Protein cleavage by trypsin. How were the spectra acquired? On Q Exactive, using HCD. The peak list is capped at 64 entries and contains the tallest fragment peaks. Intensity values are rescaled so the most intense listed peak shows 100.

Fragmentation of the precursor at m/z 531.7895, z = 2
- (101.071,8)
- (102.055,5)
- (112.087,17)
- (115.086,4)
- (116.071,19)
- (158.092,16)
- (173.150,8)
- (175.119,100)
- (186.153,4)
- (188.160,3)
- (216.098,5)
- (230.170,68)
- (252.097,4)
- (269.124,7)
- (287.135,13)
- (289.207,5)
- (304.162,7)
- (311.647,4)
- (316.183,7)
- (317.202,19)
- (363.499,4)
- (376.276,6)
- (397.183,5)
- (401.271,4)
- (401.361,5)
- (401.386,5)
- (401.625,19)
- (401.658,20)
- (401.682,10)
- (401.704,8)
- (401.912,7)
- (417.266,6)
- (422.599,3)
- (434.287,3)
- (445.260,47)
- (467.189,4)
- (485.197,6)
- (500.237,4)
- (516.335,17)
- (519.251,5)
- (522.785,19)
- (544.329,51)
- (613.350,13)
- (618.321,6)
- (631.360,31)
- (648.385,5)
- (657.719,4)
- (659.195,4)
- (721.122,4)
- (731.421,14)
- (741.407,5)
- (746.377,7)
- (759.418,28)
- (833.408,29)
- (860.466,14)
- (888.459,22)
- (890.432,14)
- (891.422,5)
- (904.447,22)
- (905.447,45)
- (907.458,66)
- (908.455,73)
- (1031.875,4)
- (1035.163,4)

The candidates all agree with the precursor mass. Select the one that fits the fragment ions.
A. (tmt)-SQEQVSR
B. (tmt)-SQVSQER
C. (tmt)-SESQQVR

Chosen: B ((tmt)-SQVSQER). The counts of b and y ions that match are 6 for A, 11 for B and 4 for C.

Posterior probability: 99%
Fragment annotation: 101.07 imm(Q); 102.06 imm(E); 112.09 imm(R-NH3); 158.09 y1-NH3; 175.12 y1; 216.10 internal SQ; 230.17 cleaved tag; 287.14 y2-NH3; 289.21 a1; 304.16 y2; 317.20 b1; 417.27 a2; 445.26 b2; 516.34 a3; 519.25 y4; 522.79 precursor-H2O++; 544.33 b3; 613.35 b4-H2O; 618.32 y5; 631.36 b4; 731.42 a5; 741.41 b5-H2O; 746.38 y6; 759.42 b5; 860.47 a6; 888.46 b6